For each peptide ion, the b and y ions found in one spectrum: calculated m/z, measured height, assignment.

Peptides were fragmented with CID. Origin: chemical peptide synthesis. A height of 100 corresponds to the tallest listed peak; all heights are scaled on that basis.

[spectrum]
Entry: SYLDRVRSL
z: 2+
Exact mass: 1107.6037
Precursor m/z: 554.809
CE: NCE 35
219.134	5 "y2"
251.103	17 "b2"
315.706	100 "y5^2"
318.161	1 "b5^2"
364.187	4 "b3"
373.219	4 "y6^2"
375.235	7 "y3"
429.761	4 "y7^2"
445.746	49 "b7^2"
474.303	16 "y4"
479.214	6 "b4"
489.262	35 "b8^2"
511.293	5 "y8^2"
630.405	3 "y5"
635.315	7 "b5"
734.383	5 "b6"
745.432	1 "y6"
858.516	1 "y7"
890.484	1 "b7"
977.516	1 "b8"
1021.579	1 "y8"

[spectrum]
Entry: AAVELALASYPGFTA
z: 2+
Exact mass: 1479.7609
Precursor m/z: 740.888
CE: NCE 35
242.150	1 "b3"
338.171	1 "y3"
371.193	3 "b4"
395.193	1 "y4"
484.277	5 "b5"
492.245	68 "y5"
555.314	24 "b6"
655.309	41 "y6"
668.398	100 "b7"
739.435	1 "b8"
742.341	1 "y7"
813.378	97 "y8"
826.467	32 "b9"
926.462	20 "y9"
989.530	12 "b10"
997.499	5 "y10"
1086.583	1 "b11"
1110.583	5 "y11"
1143.604	1 "b12"
1239.626	3 "y12"
1290.673	20 "b13"

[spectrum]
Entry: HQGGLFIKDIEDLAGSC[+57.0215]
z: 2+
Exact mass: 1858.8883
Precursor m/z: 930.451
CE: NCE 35
266.081	6 "y2"
266.125	6 "b2"
323.102	9 "y3"
323.146	9 "b3"
380.168	3 "b4"
394.139	20 "y4"
441.253	1 "b8^2"
493.252	18 "b5"
498.767	4 "b9^2"
507.223	20 "y5"
554.253	2 "y10^2"
555.309	7 "b10^2"
610.795	5 "y11^2"
619.830	6 "b11^2"
622.250	14 "y6"
640.320	41 "b6"
677.344	14 "b12^2"
684.329	3 "y12^2"
733.886	27 "b13^2"
751.293	21 "y7"
753.404	100 "b7"
769.382	64 "y14^2"
769.404	64 "b14^2"
797.893	40 "y15^2"
797.915	40 "b15^2"
841.431	100 "b16^2"
861.922	20 "y16^2"
864.377	34 "y8"
881.499	35 "b8"
979.404	12 "y9"
996.526	26 "b9"
1107.499	34 "y10"
1109.610	35 "b10"
1220.583	18 "y11"
1238.653	42 "b11"
1353.680	52 "b12"
1367.651	16 "y12"
1466.764	48 "b13"
1480.735	2 "y13"
1537.757	35 "y14"
1537.801	35 "b14"
1594.778	47 "y15"
1594.822	47 "b15"
1681.854	1 "b16"
1722.837	2 "y16"

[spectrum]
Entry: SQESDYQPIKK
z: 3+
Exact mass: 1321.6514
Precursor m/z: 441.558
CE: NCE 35
138.108	1 "y2^2"
147.113	1 "y1"
216.098	12 "b2"
243.176	3 "y4^2"
275.208	1 "y2"
307.205	1 "y5^2"
345.140	2 "b3"
388.292	1 "y3"
388.737	25 "y6^2"
446.250	1 "y7^2"
485.345	16 "y4"
489.766	10 "y8^2"
547.199	6 "b5"
554.288	100 "y9^2"
588.780	1 "b10^2"
613.403	1 "y5"
618.317	3 "y10^2"
710.263	2 "b6"
776.466	1 "y6"
838.321	1 "b7"
891.493	1 "y7"
935.374	1 "b8"
978.525	1 "y8"
1048.458	1 "b9"